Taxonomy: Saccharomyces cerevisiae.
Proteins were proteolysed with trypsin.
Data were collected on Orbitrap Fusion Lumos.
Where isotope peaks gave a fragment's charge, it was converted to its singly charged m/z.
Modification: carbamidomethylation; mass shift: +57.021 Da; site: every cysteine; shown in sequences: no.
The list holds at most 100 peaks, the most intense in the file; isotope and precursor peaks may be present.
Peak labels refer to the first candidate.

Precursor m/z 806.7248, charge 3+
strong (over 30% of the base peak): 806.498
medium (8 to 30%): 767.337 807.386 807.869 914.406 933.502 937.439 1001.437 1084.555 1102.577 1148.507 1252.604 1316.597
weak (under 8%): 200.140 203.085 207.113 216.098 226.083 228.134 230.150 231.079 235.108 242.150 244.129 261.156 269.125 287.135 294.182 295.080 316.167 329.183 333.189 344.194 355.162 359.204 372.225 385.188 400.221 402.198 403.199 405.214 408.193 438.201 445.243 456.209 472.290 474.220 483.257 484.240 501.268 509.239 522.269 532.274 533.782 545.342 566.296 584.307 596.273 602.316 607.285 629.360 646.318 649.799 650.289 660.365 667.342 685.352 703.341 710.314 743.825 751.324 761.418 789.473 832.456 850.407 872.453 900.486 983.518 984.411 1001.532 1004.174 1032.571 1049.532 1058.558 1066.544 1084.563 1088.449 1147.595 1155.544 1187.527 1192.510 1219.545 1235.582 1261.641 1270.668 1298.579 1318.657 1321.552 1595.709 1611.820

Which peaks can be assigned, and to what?
200.140,internal-NI-CO
207.113,internal-FS-CO
216.098,internal-TN
228.134,internal-NI
230.150,internal-TK
235.108,internal-FS
244.129,y2-NH3
261.156,y2
269.125,b3-H2O
287.135,b3
316.167,internal-PAF
329.183,internal-TNI
344.194,y3-CH4SO
372.225,a4
400.221,b4
403.199,internal-PAFS
408.193,y3
445.243,y4-CH4SO
474.220,internal-PSSTT
483.257,b5-H2O
484.240,b5-NH3
501.268,b5
509.239,y4
532.274,y5-CH4SO
596.273,y5
607.285,internal-PAFSFG
629.360,b6
646.318,y6-CH4SO
649.799,y12-H2O^2
650.289,y12-NH3^2
703.341,y7-CH4SO
710.314,y6
767.337,y7
850.407,y8-CH4SO
900.486,b9
914.406,y8
937.439,y9-CH4SO
983.518,b10-H2O
984.411,y9-NH3
1001.437,y9
1001.532,b10
1084.563,b11-H2O
1102.577,b11
1148.507,y10
1155.544,y11-CH4SO
1219.545,y11
1252.604,y12-CH4SO
1270.668,b13
1298.579,y12-H2O
1316.597,y12

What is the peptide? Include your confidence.
ATNITKPSSTTPAFSFGNSTM(+15.99)NK
P(correct): 0.99

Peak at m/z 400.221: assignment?
Ion b4 is the peak at m/z 400.221: the first 4 residues (ATNI), charge 1+.

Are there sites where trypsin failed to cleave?
Missed sites: 0.

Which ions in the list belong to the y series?
y2, y3, y4, y5, y6, y7, y8, y9, y10, y11 and y12.